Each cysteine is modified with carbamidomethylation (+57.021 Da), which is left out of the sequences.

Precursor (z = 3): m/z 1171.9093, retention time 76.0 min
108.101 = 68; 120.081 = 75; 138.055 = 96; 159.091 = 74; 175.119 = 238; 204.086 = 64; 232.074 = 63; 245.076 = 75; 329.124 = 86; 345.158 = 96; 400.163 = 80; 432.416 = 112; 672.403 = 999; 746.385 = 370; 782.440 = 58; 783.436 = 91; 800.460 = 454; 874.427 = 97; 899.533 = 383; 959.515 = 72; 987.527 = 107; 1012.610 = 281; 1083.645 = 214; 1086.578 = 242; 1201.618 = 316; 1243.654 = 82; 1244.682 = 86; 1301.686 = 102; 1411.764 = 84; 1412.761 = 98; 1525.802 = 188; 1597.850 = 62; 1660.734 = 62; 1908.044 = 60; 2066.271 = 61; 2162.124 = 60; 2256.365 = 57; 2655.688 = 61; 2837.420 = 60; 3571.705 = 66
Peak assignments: 120.081 [b2-NH3^2], 175.119 [y1], 232.074 [int(AC)], 245.076 [int(DE)], 329.124 [int(PAC)], 345.158 [int(CAL)], 400.163 [int(PACA)], 672.403 [y6], 746.385 [b6], 782.440 [y7-H2O], 783.436 [y7-NH3], 800.460 [y7], 874.427 [b7], 899.533 [y8], 987.527 [b8], 1012.610 [y9], 1083.645 [y10], 1086.578 [b9], 1201.618 [b10], 1411.764 [y13], 1412.761 [y13+i], 1525.802 [y15]
Sequence: VRDFLDQLVDVDEDEEAGGPACALVQPSTIVR
Match confidence: 90%
Molecular formula: C150H241N41O54S
Mass error: -0.9 ppm
Intensity explained: 78%
Backbone bonds with an ion: 13 of 31
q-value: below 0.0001
Protein: RasGAP-activating-like protein 1 (Rasal1, Q9Z268)
Residues: 537-568

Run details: Species of origin: Mus musculus. The sample: strain: C57BL/6J; material: hippocampus; time: 7 days after status epilepticus induction. Proteins were subjected to digestion with trypsin. The instrument used was Q Exactive.